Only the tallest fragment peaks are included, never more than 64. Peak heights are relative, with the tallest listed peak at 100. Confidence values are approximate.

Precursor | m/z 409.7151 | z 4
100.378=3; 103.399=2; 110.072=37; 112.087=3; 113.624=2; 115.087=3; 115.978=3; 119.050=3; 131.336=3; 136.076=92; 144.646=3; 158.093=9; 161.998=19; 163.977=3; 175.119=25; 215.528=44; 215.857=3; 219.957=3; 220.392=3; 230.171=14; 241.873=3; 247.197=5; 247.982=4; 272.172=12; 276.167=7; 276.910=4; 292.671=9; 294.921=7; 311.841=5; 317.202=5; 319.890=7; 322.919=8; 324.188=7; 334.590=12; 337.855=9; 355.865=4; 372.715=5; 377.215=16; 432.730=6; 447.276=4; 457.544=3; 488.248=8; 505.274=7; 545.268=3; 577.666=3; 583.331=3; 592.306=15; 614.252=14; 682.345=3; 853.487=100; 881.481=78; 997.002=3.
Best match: [TMT6plex]-SSSRPHYSQTTR
Match confidence: 0.99
Runners-up: none
Mass error: -0.9 ppm
Cleavages seen: 9 of 11
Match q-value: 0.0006
Taxon: Homo sapiens
Observed mass: 1634.831 Da
Order taken from the database: S2-R4
Ion assignments:
100.378=3 ?; 103.399=2 ?; 110.072=37 imm H; 112.087=3 imm R-NH3; 113.624=2 ?; 115.087=3 ?; 115.978=3 ?; 119.050=3 ?; 131.336=3 ?; 136.076=92 imm Y; 144.646=3 ?; 158.093=9 y1-NH3; 161.998=19 ?; 163.977=3 ?; 175.119=25 y1; 215.528=44 ?; 215.857=3 ?; 219.957=3 ?; 220.392=3 ?; 230.171=14 intact tag; 241.873=3 ?; 247.197=5 ?; 247.982=4 ?; 272.172=12 ?; 276.167=7 y2; 276.910=4 ?; 292.671=9 ?; 294.921=7 ?; 311.841=5 ?; 317.202=5 b1; 319.890=7 ?; 322.919=8 ?; 324.188=7 b4++; 334.590=12 ?; 337.855=9 ?; 355.865=4 ?; 372.715=5 b5++; 377.215=16 y3; 432.730=6 b6-NH3++; 447.276=4 ?; 457.544=3 ?; 488.248=8 y4-NH3; 505.274=7 y4; 545.268=3 ?; 577.666=3 ?; 583.331=3 ?; 592.306=15 y5; 614.252=14 ?; 682.345=3 ?; 853.487=100 a6; 881.481=78 b6; 997.002=3 ?.

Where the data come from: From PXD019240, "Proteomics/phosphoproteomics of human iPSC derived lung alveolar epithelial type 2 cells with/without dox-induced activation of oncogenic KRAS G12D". The sample analysed here came from Homo sapiens. Sample conditions: strain: iPSC line with NKX2-1 GFP and SFTPC tdTomato reporters; material: iPSC-derived alveolar epithelial type 2 cells; genotype: doxycycline-inducible KRAS G12D in AAVS1; extract: whole proteome; tmt mix: doxycycline vs vehicle. Cleavage enzyme: trypsin. Spectra from Q Exactive HF-X. Multiply charged fragments may be listed at their singly charged m/z, since the data were charge-deconvoluted.